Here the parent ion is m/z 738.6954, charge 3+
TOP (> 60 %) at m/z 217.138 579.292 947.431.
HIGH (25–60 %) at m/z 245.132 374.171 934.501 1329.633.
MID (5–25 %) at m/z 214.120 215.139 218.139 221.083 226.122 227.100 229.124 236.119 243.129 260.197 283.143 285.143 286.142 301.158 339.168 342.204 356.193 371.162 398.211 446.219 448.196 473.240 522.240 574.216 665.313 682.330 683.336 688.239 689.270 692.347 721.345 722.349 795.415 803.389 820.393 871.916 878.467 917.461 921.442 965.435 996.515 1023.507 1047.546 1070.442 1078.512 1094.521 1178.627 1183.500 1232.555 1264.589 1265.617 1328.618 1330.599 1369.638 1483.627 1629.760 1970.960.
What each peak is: 217.138 [a2], 245.132 [b2], 260.197 [y2], 286.142 [int(LGD)], 342.204 [int(IEV)], 374.171 [b3], 473.240 [b4], 721.345 [y7], 947.431 [y9], 1094.521 [y10], 1328.618 [y12]
Shortlist:
1) MIEVLGDKPHFPEGSSDDIK - fairly confident, 90%
Mass error: -1.4 ppm
Cleavages seen: 8 of 19

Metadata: The origin of the sample is Oncorhynchus mykiss. Conditions of this sample: material: posterior intestinal mucosa; treatment: mock exposure (sterile tryptic soya broth); time: 3 days post exposure; extract: FASP tryptic digest. Proteolysis: trypsin. The experiment used TripleTOF 5600 as its mass spectrometer.